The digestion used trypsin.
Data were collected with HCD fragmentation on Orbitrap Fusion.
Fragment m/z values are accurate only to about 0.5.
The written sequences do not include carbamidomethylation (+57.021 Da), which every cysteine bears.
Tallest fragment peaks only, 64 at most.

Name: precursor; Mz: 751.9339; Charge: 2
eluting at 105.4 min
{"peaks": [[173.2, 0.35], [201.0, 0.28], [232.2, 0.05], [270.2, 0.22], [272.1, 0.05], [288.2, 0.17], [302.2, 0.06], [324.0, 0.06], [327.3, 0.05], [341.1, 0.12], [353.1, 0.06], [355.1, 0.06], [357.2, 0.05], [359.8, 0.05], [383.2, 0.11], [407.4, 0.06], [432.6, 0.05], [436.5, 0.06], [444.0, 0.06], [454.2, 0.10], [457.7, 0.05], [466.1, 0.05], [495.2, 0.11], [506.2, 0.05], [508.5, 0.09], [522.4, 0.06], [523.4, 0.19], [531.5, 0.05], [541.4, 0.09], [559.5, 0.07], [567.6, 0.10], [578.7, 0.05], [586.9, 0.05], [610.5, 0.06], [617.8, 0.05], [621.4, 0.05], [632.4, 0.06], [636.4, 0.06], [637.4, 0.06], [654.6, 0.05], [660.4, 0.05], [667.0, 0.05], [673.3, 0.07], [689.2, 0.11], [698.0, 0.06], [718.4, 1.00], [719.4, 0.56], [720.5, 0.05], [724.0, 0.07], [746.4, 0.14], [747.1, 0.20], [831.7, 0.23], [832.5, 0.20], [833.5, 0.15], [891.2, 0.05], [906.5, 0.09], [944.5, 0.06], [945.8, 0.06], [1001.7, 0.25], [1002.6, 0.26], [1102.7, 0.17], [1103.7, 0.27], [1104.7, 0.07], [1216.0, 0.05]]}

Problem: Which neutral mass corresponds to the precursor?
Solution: Neutral mass: 1501.853 Da; formula: (m/z − 1.00728) × 2.

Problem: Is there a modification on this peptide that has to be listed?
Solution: None.

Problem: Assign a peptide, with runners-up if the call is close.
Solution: SLSLTGLLPLFEGR [0.99]

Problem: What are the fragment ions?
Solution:
173.2: a2
232.2: y2
270.2: b3-H2O
288.2: b3
383.2: b4-H2O
508.5: y4
531.5: a6
541.4: b6-H2O
559.5: b6
621.4: y5
654.6: b7-H2O
718.4: y6
719.4: y6 isotope
831.7: y7
1001.7: y9
1102.7: y10

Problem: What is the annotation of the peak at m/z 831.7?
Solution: m/z 831.7 is identified as y7, representing the last 7 residues (LPLFEGR), charge 1+.

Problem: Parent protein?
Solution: Putative haloacid dehalogenase family hydrolase (TK0001_2431, A0A2N9AP07), residues 124 to 137.

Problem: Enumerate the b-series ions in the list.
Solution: b3 and b6.